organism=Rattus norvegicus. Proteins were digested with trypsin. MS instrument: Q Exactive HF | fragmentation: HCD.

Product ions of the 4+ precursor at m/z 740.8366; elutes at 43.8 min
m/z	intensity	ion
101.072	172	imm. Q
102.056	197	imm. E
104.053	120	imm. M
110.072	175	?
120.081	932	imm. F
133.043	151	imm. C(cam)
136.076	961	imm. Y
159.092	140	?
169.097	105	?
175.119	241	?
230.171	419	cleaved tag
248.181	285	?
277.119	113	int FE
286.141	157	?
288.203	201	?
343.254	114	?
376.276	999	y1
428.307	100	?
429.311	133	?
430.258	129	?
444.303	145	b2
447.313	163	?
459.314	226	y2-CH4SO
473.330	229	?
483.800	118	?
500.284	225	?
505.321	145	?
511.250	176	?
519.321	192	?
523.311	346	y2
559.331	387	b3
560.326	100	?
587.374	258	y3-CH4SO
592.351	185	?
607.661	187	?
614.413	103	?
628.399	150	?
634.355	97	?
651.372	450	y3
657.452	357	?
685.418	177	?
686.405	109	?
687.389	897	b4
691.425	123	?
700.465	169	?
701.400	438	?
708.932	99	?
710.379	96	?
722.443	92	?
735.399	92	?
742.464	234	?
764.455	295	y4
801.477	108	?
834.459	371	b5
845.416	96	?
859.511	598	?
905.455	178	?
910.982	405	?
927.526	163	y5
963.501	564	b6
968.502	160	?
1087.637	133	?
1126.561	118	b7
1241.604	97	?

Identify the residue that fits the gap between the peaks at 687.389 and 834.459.
Observed difference: 147.070. Matching residue: phenylalanine (F). Residue mass: 147.068.

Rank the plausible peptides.
(tmt)-TIDQFEYDGC(cam)DNC(cam)DAYLQM(ox)K(tmt)
Posterior probability: 99%
Also possible: none close

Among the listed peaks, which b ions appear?
b2, b3, b4, b5, b6 and b7.

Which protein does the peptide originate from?
SPT4 homolog, DSIF elongation factor subunit (Supt4h1, B5DEM7), residues 60 to 79 (not unique: other genes encoding it, 1).